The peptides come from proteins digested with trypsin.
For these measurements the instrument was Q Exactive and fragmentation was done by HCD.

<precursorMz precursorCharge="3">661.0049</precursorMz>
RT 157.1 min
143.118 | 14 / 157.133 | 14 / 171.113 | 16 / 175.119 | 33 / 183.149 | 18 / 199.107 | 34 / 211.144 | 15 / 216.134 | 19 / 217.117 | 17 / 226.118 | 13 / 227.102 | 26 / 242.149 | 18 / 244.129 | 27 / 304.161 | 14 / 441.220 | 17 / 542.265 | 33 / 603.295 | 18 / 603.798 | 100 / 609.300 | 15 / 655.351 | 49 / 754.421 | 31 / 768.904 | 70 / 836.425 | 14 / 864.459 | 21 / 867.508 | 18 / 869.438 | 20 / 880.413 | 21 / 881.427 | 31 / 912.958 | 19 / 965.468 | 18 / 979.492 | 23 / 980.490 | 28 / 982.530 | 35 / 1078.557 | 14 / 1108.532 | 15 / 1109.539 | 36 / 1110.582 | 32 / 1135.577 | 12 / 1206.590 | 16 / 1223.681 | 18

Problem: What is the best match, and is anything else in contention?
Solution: {"[+57.0215]-VSSNPSELQDLVLTHER": 0.85}

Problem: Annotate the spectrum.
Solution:
y1 175.119
y2 304.161
y3 441.220
y5 655.351
y6 754.421
y7 867.508
y8 982.530
y9 1110.582
y10 1223.681
y13^2 768.904
y15^2 869.438
y16^2 912.958
b2 244.129
b2-18 226.118
a2 216.134
int LQ 242.149

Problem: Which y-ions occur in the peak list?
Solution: y1, y2, y3, y5, y6, y7, y8, y9, y10, y13, y15 and y16.